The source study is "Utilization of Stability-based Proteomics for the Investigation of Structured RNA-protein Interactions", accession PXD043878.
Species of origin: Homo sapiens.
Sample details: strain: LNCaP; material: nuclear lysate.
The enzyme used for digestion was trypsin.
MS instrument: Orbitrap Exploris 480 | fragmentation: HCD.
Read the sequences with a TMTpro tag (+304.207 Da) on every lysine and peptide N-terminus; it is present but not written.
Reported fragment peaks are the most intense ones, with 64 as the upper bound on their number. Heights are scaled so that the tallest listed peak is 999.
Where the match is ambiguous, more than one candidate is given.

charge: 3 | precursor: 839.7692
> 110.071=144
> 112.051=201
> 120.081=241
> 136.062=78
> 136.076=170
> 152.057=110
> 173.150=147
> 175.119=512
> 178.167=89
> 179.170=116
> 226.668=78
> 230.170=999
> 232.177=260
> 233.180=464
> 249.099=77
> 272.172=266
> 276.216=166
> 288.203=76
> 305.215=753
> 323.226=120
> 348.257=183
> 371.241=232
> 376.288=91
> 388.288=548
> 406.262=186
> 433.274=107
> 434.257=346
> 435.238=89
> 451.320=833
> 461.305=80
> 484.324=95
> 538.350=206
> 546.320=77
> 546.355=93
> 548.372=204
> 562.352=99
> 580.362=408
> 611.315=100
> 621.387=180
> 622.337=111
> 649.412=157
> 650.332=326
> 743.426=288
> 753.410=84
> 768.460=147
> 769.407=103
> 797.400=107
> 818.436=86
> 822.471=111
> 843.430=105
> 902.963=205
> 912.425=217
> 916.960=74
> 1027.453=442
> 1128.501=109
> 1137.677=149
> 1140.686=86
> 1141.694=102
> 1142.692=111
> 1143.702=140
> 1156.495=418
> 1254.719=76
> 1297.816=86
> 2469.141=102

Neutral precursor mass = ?
The value is 2516.286 Da, the product of (m/z − 1.00728) and 3.

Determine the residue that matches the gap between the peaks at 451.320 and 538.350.
The two peaks differ by 87.030; this matches serine (S), residue mass 87.032.

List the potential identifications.
ESEFDDEPKFM(+15.99)SK
How sure: 99%

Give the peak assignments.
120.081 -> immonium F; 305.215 -> whole tag; 406.262 -> a1; 434.257 -> b1; 451.320 -> y1; 538.350 -> y2; 621.387 -> y3-CH4SO; 622.337 -> a3; 650.332 -> b3; 768.460 -> y4-CH4SO; 769.407 -> a4; 797.400 -> b4; 818.436 -> p-CH4SO+++; 843.430 -> b9++; 912.425 -> b5; 916.960 -> b10++; 1027.453 -> b6; 1128.501 -> a7; 1156.495 -> b7; 1297.816 -> y6-CH4SO

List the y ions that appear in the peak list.
y1 and y2.